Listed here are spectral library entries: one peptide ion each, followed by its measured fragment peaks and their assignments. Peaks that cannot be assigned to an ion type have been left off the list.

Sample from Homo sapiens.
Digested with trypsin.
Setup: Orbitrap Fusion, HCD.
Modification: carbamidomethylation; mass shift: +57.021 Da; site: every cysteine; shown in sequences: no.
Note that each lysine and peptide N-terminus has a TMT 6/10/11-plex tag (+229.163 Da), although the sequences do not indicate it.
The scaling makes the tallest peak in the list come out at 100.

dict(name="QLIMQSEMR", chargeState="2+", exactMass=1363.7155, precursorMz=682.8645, ms2={
    158.092: (32, "y1-NH3"),
    175.118: (79, "y1"),
    217.081: (5, "int SE"),
    227.174: (5, "int LI"),
    230.169: (100, "whole tag"),
    260.106: (12, "int MQ"),
    289.132: (28, "y2-NH3"),
    306.159: (89, "y2"),
    330.233: (36, "a1"),
    358.227: (85, "b1"),
    443.319: (11, "a2"),
    471.312: (74, "b2"),
    476.181: (7, "int MQSE"),
    505.208: (5, "y4-NH3"),
    522.234: (7, "y4"),
    556.396: (7, "a3"),
    584.395: (89, "b3"),
    633.264: (7, "y5-NH3"),
    650.293: (11, "y5"),
    674.352: (11, "precursor-NH3(2+)"),
    715.435: (46, "b4"),
    764.306: (6, "y6-NH3"),
    781.330: (27, "y6"),
    815.503: (8, "a5"),
    843.490: (23, "b5"),
    894.413: (37, "y7"),
    912.506: (7, "b6-H2O"),
    930.521: (14, "b6"),
    1007.501: (51, "y8"),
    1031.573: (8, "a7"),
    1042.536: (7, "b7-NH3"),
    1059.567: (20, "b7"),
    1190.603: (17, "b8")
})
Est. probability: 99%

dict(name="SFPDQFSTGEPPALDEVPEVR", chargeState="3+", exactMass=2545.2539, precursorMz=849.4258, ms2={
    120.080: (100, "imm. F"),
    141.102: (21, "int PA-CO"),
    159.076: (11, "int TG"),
    169.097: (30, "int PA"),
    175.118: (36, "y1"),
    187.071: (11, "int GE"),
    195.113: (13, "int PP"),
    213.087: (12, "int PD"),
    227.102: (18, "int EP"),
    230.170: (43, "whole tag"),
    266.149: (17, "int PPA"),
    274.187: (53, "y2"),
    288.120: (8, "int TGE"),
    317.201: (18, "b1"),
    341.145: (11, "int PDQ"),
    379.235: (9, "int PPAL"),
    397.208: (11, "int PALD"),
    436.274: (16, "a2"),
    464.270: (77, "b2"),
    483.256: (14, "y4-NH3"),
    494.259: (13, "int PPALD"),
    500.282: (57, "y4"),
    562.800: (17, "y10(2+)"),
    599.351: (25, "y5"),
    611.325: (60, "y11(2+)"),
    623.300: (14, "int PPALDE"),
    625.315: (7, "int PALDEV"),
    676.348: (82, "b4"),
    728.391: (47, "y6"),
    804.406: (84, "b5"),
    843.419: (37, "y7"),
    923.475: (15, "a6"),
    951.471: (27, "b6"),
    956.505: (30, "y8"),
    1020.504: (11, "b7-H2O"),
    1027.536: (27, "y9"),
    1038.510: (10, "b7"),
    1124.589: (60, "y10"),
    1139.555: (9, "b8"),
    1196.576: (14, "b9"),
    1204.626: (7, "y11-NH3"),
    1221.640: (84, "y11"),
    1297.624: (20, "a10"),
    1325.608: (21, "b10"),
    1407.722: (8, "y13")
})
Est. probability: 99%